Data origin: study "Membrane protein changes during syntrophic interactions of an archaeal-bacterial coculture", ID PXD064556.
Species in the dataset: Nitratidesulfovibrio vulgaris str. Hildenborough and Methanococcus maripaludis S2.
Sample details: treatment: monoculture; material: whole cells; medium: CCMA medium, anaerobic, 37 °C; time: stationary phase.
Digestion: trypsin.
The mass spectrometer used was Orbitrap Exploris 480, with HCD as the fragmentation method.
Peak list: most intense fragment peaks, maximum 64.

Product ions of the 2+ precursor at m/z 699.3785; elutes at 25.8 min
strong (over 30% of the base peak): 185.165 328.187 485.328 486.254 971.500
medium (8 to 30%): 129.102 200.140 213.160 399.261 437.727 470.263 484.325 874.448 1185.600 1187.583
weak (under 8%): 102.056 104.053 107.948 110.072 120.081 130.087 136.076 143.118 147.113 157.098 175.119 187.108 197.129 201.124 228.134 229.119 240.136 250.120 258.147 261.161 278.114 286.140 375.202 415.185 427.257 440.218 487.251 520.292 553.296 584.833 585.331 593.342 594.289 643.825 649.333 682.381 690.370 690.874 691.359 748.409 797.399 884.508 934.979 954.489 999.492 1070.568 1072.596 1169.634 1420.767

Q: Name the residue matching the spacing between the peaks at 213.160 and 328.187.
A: Difference 115.027, in line with aspartate (D) (residue mass 115.027).

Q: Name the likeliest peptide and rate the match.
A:
* VIDVPPQEMITR (confident)

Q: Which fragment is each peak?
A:
  175.119 y1
  520.292 y4
  649.333 y5
  874.448 y7
  437.727 y7(2+)
  971.500 y8
  486.254 y8(2+)
  1070.568 y9
  1185.600 y10
  213.160 b2
  328.187 b3
  427.257 b4
  185.165 a2
  399.261 a4
  690.370 parent-18(2+)
  197.129 int(VP)
  201.124 int(ID-28)
  229.119 int(ID)
  102.056 immonium E
  104.053 immonium M

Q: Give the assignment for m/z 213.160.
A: m/z 213.160 represents b2, namely the first 2 residues (VI), charge 1+.

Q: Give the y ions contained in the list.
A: y1, y4, y5, y7, y8, y9 and y10.

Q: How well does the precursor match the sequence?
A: The calculated m/z comes out at 699.3765, for an error of +2.9 ppm.